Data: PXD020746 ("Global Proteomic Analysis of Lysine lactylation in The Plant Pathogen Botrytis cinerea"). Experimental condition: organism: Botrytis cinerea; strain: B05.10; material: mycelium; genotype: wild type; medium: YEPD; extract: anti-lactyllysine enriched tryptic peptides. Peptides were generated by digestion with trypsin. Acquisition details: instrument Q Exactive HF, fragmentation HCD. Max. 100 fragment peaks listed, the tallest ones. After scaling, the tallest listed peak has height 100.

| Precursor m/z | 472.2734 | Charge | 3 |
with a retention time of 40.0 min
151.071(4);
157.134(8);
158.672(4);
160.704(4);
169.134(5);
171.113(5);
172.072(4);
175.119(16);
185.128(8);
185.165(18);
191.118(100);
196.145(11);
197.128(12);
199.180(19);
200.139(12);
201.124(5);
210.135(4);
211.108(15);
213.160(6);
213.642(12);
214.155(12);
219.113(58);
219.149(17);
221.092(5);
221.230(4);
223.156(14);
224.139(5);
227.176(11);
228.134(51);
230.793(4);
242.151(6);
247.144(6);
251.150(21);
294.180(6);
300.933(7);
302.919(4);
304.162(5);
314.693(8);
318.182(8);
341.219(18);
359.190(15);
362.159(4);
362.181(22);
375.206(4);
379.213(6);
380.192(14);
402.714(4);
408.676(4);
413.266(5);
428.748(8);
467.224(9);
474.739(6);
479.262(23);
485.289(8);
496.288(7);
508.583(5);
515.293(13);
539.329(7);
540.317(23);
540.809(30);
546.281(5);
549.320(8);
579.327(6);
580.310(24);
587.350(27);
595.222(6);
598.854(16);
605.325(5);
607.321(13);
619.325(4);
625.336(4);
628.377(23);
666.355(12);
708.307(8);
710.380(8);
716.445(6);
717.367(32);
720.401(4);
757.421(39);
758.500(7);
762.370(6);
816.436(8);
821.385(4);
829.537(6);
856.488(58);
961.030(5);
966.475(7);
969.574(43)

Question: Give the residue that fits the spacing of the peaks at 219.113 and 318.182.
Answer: The peaks are 99.069 apart, matching valine (V) with residue mass 99.068.

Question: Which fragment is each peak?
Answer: {"359.19": "y3 +PDK", "515.29": "y4 +R", "628.38": "y5 +I", "314.69": "y5 2+", "757.42": "y6 +E", "379.21": "y6 2+", "856.49": "y7 +V", "428.75": "y7 2+", "969.57": "y8 +I", "485.29": "y8 2+", "549.32": "y9 2+ +Q", "598.85": "y10 2+ +V", "219.11": "b2 +AF", "318.18": "b3 +V", "540.32": "y9-H2O 2+", "540.81": "y9-NH3 2+", "191.12": "a2", "185.17": "int. IV-CO", "200.14": "int. VQ-CO", "213.16": "int. IV", "214.16": "int. QI-CO", "219.15": "int. FV-CO", "228.13": "int. VQ", "242.15": "int. QI", "247.14": "int. FV", "341.22": "int. VQI", "375.21": "int. FVQ", "496.29": "int. EIRP"}

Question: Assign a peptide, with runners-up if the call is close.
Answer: AFVQIVEIRPDK
Confidence: confident, 99%

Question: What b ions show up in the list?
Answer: b2 and b3.

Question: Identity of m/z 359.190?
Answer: The m/z 359.190 peak is y3, meaning the last 3 residues (PDK), charge 1+.

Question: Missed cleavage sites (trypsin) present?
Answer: None were missed.

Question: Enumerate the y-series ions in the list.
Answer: y3, y4, y5, y6, y7, y8, y9 and y10.